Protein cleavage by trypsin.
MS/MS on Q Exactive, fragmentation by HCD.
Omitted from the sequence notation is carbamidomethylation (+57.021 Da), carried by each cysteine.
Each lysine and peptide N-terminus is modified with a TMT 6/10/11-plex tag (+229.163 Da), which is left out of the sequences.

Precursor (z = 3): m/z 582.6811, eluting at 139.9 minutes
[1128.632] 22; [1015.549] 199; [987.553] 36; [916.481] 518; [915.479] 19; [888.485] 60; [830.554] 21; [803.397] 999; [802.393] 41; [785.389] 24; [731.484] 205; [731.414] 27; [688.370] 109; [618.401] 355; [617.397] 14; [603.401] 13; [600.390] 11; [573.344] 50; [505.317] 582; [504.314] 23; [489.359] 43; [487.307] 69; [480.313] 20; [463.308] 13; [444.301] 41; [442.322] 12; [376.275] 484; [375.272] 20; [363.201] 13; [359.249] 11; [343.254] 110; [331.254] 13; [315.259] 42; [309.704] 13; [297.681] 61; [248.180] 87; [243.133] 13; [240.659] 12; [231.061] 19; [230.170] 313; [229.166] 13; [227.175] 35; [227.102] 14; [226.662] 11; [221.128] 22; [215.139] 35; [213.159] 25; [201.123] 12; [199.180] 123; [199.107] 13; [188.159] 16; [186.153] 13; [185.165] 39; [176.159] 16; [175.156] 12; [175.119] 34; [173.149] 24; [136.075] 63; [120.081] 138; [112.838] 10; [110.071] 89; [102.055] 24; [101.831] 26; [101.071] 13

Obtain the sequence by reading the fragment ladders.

The neutral mass calculated from the precursor m/z 582.6811 and charge 3+ is 1745.021 Da.

The y-ion series, read from the C-terminus, with a start of 19.018 (water plus a proton):
y1 376.275: +357.257 = K(+229.16)
y2 505.317: +129.042 = E
y3 618.401: +113.084 = L/I
y4 731.484: +113.083 = L/I
y5 830.554: +99.070 = V
Taking the last y ion from MH+ leaves 915.47 = unidentified residues

b series from the N-terminal end, starting value H+ (1.007):
b1 343.254: +342.247 = L/I with the terminal +229.16
b2 444.301: +101.047 = T
b3 573.344: +129.043 = E
b4 688.370: +115.026 = D
b5 803.397: +115.027 = D
b6 916.481: +113.084 = L/I
b7 1015.549: +99.068 = V
b8 1128.632: +113.083 = L/I
MH+ minus water minus the last b ion: 599.39 = unidentified residues

The peptide comes out as LTEDDLVLLEK, calculated mass 1745.023 Da. The steps do not tell L from I, so the letters chosen there are not shown by the ladders.

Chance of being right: 99%
Fragment matches:
mz,ion
102.055,imm. E
185.165,int(LV-CO)
199.180,int(LL-CO)
213.159,int(LV)
215.139,int(LE-CO)
227.175,int(LL)
230.170,intact tag
231.061,int(DD)
243.133,int(LE)
309.704,y3++
315.259,a1+
343.254,b1+
359.249,y1-NH3+
376.275,y1+
444.301,b2+
487.307,y2-H2O+
505.317,y2+
573.344,b3+
600.390,y3-H2O+
618.401,y3+
688.370,b4+
731.484,y4+
785.389,b5-H2O+
803.397,b5+
830.554,y5+
888.485,a6+
916.481,b6+
987.553,a7+
1015.549,b7+
1128.632,b8+